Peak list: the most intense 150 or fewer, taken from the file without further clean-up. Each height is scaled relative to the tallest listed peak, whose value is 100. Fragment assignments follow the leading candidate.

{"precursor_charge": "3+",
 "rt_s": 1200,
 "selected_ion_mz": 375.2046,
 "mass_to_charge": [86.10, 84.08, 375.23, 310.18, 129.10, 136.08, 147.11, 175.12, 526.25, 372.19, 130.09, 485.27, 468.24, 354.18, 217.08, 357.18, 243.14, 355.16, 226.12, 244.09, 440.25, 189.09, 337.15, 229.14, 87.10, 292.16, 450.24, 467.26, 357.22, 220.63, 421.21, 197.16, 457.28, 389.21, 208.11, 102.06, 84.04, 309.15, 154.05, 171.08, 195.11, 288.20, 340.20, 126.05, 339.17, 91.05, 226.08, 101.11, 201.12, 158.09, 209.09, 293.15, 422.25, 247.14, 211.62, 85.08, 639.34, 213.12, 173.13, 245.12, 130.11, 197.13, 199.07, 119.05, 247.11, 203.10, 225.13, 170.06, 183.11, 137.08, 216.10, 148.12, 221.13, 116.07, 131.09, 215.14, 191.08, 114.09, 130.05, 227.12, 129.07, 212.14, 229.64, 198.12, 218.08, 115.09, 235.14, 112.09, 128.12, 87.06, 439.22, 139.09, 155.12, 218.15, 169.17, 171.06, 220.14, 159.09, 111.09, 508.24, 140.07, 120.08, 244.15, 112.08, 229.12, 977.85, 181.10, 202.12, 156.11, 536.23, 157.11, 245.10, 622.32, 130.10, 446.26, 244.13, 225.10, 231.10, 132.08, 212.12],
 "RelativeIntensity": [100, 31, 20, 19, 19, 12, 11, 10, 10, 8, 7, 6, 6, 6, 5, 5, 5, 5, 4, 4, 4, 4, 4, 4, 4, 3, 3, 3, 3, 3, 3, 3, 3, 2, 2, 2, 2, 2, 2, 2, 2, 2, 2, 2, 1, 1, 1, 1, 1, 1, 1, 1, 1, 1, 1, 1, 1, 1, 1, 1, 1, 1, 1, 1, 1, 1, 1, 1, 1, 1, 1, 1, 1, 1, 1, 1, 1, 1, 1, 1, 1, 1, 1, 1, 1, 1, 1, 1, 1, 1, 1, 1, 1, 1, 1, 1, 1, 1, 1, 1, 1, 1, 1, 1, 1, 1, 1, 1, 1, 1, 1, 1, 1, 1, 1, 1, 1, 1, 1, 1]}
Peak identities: imm E-H2O (84.04) | imm K-NH3 (84.08) | imm K-NH3 isotope (85.08) | imm L/I (86.10) | imm N (87.06) | imm L/I isotope (87.10) | a1 (101.11) | imm E (102.06) | y1-H2O (129.10) | y1-NH3 (130.09) | y1-NH3 isotope (131.09) | imm Y (136.08) | imm Y isotope (137.08) | y1 (147.11) | y1 isotope (148.12) | IS-CO internal (173.13) | IS-H2O internal (183.11) | SE-CO internal (189.09) | SE-H2O internal (199.07) | IS internal (201.12) | NE-CO internal (216.10) | SE internal (217.08) | SE internal isotope (218.08) | b2-H2O (225.13) | NE-H2O internal (226.08) | b2-NH3 (226.12) | b2-NH3 isotope (227.12) | b2 (243.14) | NE internal (244.09) | b2 isotope (244.15) | y2-H2O (292.16) | y2 (310.18) | NEI-H2O internal (339.17) | b3-H2O (354.18) | b3-NH3 (355.16) | NEI internal (357.18) | b3 (372.19) | y3-H2O (421.21) | y3 (439.22) | a4 (457.28) | b4-H2O (467.26) | b4-NH3 (468.24) | b4 (485.27) | y4-H2O (508.24) | y4 (526.25) | y5 (639.34)
Best candidate: KNEIISEYK
ID confidence: secure
Calculated mass: 1122.5921 Da
Error: -0.1 ppm
Intensity explained: 76%
Bond coverage: 7 of 8
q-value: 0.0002
Protein match: Small ribosomal subunit protein uS15 (rpsO, A0A0B6ATB6)
Residues: 8-16
Residues the ladder does not order: K1-N2

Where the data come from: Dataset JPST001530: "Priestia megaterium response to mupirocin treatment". The sample material stems from Priestia megaterium NBRC 15308 = ATCC 14581. Proteins were cut into peptides with trypsin. Mass spectrometer used: Q Exactive.